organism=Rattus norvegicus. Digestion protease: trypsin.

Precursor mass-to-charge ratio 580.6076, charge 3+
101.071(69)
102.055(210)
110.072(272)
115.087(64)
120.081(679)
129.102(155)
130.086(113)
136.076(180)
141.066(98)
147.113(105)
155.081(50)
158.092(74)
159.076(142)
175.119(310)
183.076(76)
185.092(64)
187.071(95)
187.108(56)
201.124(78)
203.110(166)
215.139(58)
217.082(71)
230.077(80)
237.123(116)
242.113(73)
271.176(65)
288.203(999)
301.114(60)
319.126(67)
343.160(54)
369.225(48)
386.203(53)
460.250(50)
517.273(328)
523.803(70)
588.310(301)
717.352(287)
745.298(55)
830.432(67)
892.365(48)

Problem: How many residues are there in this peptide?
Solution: It has 17 residues.

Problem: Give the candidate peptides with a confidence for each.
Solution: ADTGTTSEFIEAGGDIR
Conf.: 99%

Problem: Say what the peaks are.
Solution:
  175.12 y(1)
  288.20 y(2)
  460.25 y(4)
  517.27 y(5)
  588.31 y(6)
  717.35 y(7)
  830.43 y(8)
  187.07 b(2)
  158.09 y(1)-17
  271.18 y(2)-17
  386.20 y(3)-17
  745.30 b(8)-18
  892.37 b(9)-18
  159.08 a(2)
  217.08 int. DT
  230.08 int. GGD
  301.11 int. AGGD
  343.16 int. GGDI
  102.06 E immonium
  120.08 F immonium

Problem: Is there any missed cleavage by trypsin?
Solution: There are none.